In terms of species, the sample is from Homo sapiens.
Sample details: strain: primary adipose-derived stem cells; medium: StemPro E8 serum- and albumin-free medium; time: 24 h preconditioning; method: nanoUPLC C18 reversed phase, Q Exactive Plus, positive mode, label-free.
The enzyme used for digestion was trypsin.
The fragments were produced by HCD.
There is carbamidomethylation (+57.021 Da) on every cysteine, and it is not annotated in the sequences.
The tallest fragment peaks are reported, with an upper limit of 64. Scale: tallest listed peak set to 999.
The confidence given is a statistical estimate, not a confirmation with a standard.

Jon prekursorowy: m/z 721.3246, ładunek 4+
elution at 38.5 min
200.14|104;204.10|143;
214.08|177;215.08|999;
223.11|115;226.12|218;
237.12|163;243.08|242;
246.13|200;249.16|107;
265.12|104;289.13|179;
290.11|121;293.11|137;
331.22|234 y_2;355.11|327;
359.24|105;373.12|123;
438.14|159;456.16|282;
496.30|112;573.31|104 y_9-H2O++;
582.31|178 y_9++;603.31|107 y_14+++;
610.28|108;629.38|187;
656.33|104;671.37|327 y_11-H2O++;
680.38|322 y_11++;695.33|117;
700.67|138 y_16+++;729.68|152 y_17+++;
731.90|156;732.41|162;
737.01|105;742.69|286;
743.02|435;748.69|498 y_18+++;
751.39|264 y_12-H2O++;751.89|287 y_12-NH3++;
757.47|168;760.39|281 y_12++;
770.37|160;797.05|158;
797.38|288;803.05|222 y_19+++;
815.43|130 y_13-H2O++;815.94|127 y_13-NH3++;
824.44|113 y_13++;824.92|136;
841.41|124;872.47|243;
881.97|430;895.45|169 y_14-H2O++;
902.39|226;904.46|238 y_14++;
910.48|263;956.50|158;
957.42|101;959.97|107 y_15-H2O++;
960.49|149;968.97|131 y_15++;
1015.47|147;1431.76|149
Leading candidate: CVN[Deamidated]TYGSYECKCPVGYVLREDRR
How sure: likely, 75%
Alternative assignments: CVNTYGSYECKCPVGYVLREDRR selected as M+1 [long shot, 15%]
Protein match: Fibrillin-1 (FBN1, P35555) | Observed mass: 2881.269 Da